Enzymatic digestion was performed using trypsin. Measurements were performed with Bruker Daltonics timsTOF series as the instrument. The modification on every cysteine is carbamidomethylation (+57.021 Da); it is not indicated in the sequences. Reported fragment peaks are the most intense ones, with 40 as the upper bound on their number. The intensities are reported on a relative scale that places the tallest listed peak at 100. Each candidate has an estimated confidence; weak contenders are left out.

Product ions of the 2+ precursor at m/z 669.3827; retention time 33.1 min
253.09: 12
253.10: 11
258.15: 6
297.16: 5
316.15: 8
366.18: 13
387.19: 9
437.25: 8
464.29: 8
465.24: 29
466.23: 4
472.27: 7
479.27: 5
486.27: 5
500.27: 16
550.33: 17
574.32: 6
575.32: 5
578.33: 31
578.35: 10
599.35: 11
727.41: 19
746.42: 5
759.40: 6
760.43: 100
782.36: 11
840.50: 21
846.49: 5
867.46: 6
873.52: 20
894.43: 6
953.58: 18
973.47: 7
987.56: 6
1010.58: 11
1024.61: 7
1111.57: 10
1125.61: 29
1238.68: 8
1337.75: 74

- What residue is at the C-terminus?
  Lysine, symbol K.

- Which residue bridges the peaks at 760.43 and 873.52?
  Gap 113.09: leucine or isoleucine (L/I), residue mass 113.08.

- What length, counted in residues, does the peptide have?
  Length: 12 residues.

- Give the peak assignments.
  464.29: y4 | 760.43: y7 +PAQ | 873.52: y8 +I | 1010.58: y9 +H | 1125.61: y10 +D | 1238.68: y11 +I | 465.24: b4 | 578.33: b5 +I | 746.42: b7 +PA | 987.56: b9 +QI | 575.32: y5-NH3 | 437.25: a4 | 550.33: a5 | 1337.75: precursor | 253.09: internal-DH | 366.18: internal-IDH

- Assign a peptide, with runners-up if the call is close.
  {"VIDHIPAQIGFK": "high"}

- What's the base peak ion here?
  The peak at m/z 760.43 is y7: the last 7 residues (PAQIGFK), charge 1+.

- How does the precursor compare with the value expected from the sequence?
  The calculated value is m/z 669.3824, and the resulting error is +0.4 ppm.

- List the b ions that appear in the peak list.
  b4, b5, b7 and b9.